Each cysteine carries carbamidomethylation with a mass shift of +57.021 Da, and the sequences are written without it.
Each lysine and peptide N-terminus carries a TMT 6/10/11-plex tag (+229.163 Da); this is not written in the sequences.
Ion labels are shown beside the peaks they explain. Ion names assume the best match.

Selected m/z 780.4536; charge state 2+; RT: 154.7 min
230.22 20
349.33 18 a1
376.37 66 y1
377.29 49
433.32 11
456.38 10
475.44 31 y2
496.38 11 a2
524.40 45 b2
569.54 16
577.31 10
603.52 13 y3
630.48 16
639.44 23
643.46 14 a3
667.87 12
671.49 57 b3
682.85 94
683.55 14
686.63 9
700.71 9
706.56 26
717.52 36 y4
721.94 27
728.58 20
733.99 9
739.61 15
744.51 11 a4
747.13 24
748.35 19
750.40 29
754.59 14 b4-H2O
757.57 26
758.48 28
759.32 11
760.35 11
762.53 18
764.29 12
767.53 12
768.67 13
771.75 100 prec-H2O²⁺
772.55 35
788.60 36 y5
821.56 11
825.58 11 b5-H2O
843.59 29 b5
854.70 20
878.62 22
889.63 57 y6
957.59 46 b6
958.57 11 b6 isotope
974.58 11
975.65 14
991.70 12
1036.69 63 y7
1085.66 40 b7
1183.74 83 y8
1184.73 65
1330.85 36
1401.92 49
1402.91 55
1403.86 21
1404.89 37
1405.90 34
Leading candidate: FFFTANQVK
Reliability: high
Modifications: only the fixed ones
Chemical formula: C70[13C]8H116N14[15N]2O17
Theoretical neutral mass: 1558.8913 Da
Intensity explained: 44%
Backbone bonds with an ion: 8 of 8
Protein: U6 snRNA phosphodiesterase 1 (USB1, Q9BQ65)
Organism: Homo sapiens
Neutral mass: 1558.893 Da

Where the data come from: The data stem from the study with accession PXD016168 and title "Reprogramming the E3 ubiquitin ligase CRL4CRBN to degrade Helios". Sample: Homo sapiens. Recorded for this sample: run type: fraction series; strain: Jurkat; material: cells; health: T-cell acute lymphoblastic leukemia cell line; time: 4 hours; tmt channels: vehicle (DMSO) x3, ALV1 1 µM, ALV2 1 µM; fraction: 18. Digestion was done with trypsin. Tandem mass spectra were obtained on Orbitrap Fusion Lumos by means of CID fragmentation. The fragment scans are low resolution (about ±0.5 m/z).